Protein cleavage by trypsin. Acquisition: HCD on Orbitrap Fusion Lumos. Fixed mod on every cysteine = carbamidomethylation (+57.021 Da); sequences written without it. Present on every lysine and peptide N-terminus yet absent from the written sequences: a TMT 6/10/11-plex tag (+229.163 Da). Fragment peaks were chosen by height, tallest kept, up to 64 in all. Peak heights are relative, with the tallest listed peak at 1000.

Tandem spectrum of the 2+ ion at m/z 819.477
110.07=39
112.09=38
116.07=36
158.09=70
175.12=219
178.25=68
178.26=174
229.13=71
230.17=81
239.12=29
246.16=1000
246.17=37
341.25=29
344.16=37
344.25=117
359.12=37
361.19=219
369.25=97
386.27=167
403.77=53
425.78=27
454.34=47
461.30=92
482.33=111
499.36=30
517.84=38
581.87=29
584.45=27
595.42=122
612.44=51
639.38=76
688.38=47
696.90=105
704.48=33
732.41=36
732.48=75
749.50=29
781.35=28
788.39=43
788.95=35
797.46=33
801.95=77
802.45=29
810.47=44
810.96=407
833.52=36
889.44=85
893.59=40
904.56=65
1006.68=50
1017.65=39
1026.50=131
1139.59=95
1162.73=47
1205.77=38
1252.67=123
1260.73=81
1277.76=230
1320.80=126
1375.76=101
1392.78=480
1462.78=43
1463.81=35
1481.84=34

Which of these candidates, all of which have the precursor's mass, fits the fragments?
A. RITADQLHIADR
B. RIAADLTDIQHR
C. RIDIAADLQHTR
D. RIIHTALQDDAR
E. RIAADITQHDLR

Chosen: D (RIIHTALQDDAR). b and y ions matched in the spectrum: 10 for A, 7 for B, 7 for C, 21 for D and 7 for E.

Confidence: secure, 99%
Labelled peaks: 110.07 imm(H) | 112.09 imm(R-NH3) | 158.09 y1-NH3 | 175.12 y1 | 229.13 y2-NH3 | 230.17 cleaved tag | 239.12 int(HT) | 246.16 y2 | 344.16 y3-NH3 | 359.12 int(QDD) | 361.19 y3 | 386.27 b1 | 461.30 b6++ | 482.33 b2-NH3 | 499.36 b2 | 517.84 b7++ | 581.87 b8++ | 584.45 a3 | 595.42 b3-NH3 | 612.44 b3 | 639.38 b9++ | 688.38 b10-NH3++ | 696.90 b10++ | 732.41 b11++ | 732.48 b4-NH3 | 749.50 b4 | 788.39 y7 | 810.47 p-H2O++ | 810.96 p-NH3++ | 833.52 b5-NH3 | 889.44 y8 | 904.56 b6-NH3 | 1017.65 b7-NH3 | 1026.50 y9 | 1139.59 y10 | 1162.73 b8 | 1252.67 y11 | 1260.73 b9-NH3 | 1277.76 b9 | 1375.76 b10-NH3 | 1392.78 b10